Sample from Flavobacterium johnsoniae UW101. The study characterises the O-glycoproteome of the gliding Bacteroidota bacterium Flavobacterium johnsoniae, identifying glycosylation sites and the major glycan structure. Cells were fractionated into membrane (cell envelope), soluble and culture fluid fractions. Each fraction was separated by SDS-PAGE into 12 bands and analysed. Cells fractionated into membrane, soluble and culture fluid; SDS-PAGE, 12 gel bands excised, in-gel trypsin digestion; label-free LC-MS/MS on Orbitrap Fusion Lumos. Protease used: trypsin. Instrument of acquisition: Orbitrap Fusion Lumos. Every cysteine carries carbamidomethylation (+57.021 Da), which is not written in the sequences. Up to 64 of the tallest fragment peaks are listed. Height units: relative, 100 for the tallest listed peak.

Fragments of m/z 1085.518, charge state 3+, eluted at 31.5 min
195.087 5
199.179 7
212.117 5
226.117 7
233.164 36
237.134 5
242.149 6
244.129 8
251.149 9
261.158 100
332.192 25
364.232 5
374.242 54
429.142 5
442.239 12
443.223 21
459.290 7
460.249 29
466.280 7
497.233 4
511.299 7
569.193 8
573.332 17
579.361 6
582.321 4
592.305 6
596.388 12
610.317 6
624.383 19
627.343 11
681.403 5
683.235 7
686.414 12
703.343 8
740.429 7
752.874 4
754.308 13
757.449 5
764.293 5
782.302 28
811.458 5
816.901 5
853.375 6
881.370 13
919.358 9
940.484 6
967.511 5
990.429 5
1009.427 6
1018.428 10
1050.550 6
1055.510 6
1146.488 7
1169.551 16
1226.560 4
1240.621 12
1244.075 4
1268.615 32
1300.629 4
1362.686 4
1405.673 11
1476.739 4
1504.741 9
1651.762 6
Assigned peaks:
261.158,b2+
374.242,b3+
233.164,a2+
1268.615,b12+
460.249,y4+
332.192,y3+
443.223,y4-NH3+
624.383,b5+
573.332,y5+
1169.551,b11+
442.239,y4-H2O+
596.388,a5+
686.414,y6+
1240.621,a12+
1405.673,b13+
1504.741,b14+
251.149,int. IH
703.343,b13++
244.129,y2-NH3+
740.429,y7-NH3+
1055.510,b10+
242.149,int. IQ
940.484,b9+
237.134,int. VH
364.232,int. LIH
757.449,y7+
195.087,int. HG
816.901,b15++
681.403,b6+
1244.075,y22++
752.874,b14++
Candidate sequences:
1) FLLIHGSGDDNVHVQNTMQMMEALIQANK (0.98)
Mods: none
Chemical formula: C139H224N40O44S3
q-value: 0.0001
Species: Flavobacterium johnsoniae
Neutral mass: 3253.532 Da